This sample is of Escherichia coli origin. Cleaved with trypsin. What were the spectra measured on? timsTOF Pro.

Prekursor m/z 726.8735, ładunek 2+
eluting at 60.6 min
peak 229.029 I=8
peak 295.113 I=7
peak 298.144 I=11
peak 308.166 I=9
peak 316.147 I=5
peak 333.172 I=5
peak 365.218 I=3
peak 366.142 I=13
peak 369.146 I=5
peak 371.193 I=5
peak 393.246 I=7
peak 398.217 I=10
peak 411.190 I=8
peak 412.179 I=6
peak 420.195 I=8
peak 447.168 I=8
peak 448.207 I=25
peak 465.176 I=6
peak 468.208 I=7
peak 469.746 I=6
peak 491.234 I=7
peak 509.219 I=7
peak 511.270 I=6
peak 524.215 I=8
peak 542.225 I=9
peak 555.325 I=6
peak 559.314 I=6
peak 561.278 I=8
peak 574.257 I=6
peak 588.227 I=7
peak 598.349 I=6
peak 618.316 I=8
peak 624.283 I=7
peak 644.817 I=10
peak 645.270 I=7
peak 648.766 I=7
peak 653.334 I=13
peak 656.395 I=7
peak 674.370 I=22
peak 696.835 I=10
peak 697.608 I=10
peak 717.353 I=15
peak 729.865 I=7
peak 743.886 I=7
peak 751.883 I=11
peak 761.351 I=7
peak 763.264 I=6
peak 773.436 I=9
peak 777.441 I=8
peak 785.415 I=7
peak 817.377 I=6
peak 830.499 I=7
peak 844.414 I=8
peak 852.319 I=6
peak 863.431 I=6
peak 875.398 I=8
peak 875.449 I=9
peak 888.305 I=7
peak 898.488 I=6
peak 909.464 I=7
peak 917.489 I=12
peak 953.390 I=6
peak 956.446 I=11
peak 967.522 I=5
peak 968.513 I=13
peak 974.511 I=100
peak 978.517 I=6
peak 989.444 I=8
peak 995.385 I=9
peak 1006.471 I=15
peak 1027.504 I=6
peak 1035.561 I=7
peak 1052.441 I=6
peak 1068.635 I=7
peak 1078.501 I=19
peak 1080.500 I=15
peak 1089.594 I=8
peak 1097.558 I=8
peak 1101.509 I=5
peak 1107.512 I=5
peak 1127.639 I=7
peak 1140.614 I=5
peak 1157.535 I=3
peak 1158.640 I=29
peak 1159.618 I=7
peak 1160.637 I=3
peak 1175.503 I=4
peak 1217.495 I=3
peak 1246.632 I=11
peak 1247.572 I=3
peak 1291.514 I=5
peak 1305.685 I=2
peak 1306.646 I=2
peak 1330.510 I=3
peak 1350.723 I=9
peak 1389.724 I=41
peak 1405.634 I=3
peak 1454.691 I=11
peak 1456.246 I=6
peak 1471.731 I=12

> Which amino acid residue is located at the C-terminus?
K = lysine.

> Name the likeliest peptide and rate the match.
1) FM(+15.99)ALGSGVIIDADK, 99%

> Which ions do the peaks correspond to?
b2 = 295.113 | y3-NH3 = 316.147 | y3 = 333.172 | b3 = 366.142 | y4 = 448.207 | y5 = 561.278 | y13-NH3^2+ = 644.817 | y13^2+ = 653.334 | y6 = 674.370 | b8-H2O = 761.351 | y7 = 773.436 | y9 = 917.489 | y10 = 974.511 | y12-H2O = 1140.614 | y12 = 1158.640 | y13 = 1305.685 | b13 = 1306.646